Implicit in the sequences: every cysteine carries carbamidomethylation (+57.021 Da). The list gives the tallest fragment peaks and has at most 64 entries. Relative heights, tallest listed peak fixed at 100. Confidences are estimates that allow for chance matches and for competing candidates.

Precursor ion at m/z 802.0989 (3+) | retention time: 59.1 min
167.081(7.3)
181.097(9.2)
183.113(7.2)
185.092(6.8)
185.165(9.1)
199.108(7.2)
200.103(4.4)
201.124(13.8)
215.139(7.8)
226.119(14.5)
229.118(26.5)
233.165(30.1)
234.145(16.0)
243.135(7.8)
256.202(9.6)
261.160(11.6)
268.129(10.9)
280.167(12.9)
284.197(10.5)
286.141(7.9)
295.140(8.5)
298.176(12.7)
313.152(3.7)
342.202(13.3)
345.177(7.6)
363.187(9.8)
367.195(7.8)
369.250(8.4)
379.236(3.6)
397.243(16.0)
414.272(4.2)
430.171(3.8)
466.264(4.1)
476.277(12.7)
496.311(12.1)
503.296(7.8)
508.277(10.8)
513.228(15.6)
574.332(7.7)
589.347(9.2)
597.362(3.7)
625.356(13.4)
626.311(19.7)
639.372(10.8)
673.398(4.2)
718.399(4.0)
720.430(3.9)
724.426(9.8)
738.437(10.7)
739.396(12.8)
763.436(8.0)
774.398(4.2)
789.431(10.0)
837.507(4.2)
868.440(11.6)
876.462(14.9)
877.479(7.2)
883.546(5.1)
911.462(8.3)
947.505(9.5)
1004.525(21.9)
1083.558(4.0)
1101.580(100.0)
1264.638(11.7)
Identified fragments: y2 +SK 234.15 | y3 +E 363.19 | y6 +EII 718.40 | y7 +A 789.43 | y8 +S 876.46 | y9 +A 947.51 | y10 +G 1004.53 | y11 +P 1101.58 | y12 +Y 1264.64 | b2 +ID 229.12 | b3 +L 342.20 | b6 +PTV 639.37 | b7 +V 738.44 | b8 +V 837.51 | y3-18 345.18 | y11-18 1083.56 | b7-18 720.43 | a2 201.12 | int PT-18 181.10 | int PT 199.11 | int EI-28 215.14 | int PGA 226.12 | int EI 243.14 | int PTV-18 280.17 | int PTV 298.18 | int PGAS 313.15 | int PTVV 397.24 | int PTVVV 496.31 | int PGASAE 513.23 | int PTVVVT 597.36
Candidates:
1. IDLPTVVVTTTYPGASAEIIESK: 99%
Modifications: none | Chemical formula: C108H178N24O37 | Calculated mass: 2403.2785 Da | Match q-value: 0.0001 | Stretches of unproven order: I1-D2, P4-V6, E18-I20, S22-K23

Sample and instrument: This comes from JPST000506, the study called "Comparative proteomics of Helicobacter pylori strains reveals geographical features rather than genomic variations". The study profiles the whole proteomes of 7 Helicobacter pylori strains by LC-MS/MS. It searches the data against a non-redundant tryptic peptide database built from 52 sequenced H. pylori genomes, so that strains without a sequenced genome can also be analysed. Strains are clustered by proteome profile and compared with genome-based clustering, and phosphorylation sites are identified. The sample: organism: Helicobacter pylori. The peptides result from digestion with trypsin.